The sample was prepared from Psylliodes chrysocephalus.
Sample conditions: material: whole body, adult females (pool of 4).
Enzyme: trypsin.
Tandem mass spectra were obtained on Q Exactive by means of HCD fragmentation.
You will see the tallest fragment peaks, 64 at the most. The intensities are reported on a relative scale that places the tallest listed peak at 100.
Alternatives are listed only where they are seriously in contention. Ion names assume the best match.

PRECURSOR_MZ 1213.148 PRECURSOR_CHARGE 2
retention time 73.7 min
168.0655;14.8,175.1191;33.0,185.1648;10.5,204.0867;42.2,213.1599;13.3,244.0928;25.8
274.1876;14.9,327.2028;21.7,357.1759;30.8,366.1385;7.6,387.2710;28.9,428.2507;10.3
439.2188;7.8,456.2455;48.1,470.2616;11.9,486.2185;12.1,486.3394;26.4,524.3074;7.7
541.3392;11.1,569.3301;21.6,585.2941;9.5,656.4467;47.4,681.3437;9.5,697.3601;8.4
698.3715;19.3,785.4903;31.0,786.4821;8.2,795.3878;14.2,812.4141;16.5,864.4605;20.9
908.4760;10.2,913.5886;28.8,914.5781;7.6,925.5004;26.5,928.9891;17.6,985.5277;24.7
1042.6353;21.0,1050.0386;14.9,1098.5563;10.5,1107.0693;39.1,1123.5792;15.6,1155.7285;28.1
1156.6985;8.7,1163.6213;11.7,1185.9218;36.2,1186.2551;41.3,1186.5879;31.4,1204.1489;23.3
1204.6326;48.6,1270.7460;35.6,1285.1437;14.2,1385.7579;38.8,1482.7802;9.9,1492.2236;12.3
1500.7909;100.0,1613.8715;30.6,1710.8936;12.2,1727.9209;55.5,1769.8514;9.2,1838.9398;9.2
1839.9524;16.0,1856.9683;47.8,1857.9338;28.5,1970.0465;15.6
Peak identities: 175.1191: y1, 185.1648: a2, 213.1599: b2, 244.0928: int NE, 274.1876: y2, 327.2028: b3, 357.1759: int LNE, 387.2710: y3, 428.2507: a4, 439.2188: b4-NH3, 456.2455: b4, 470.2616: int LNEL, 486.2185: int NELE, 486.3394: y4, 541.3392: a5, 569.3301: b5, 656.4467: y6, 681.3437: b6-NH3, 698.3715: b6, 785.4903: y7, 795.3878: b7-NH3, 812.4141: b7, 864.4605: y15++, 908.4760: b8-NH3, 913.5886: y8, 925.5004: b8, 928.9891: y16++, 985.5277: y17++, 1042.6353: y9, 1050.0386: y18++, 1098.5563: y19-NH3++, 1107.0693: y19++, 1163.6213: y20++, 1204.1489: prec-H2O++, 1204.6326: prec-NH3++, 1270.7460: y11, 1385.7579: y12, 1482.7802: y13-H2O, 1500.7909: y13, 1613.8715: y14, 1710.8936: y15-NH3, 1727.9209: y15, 1769.8514: b15, 1838.9398: y16-H2O, 1839.9524: y16-NH3, 1856.9683: y16, 1970.0465: y17
Proposed sequence: VLNELENIDDDLEKEGIVIVR - 0.99
Mods: none
Molecular formula: C105H177N27O38
Explained intensity: 78%
Protein's organism: Psylliodes chrysocephalus
Precursor neutral mass: 2424.281 Da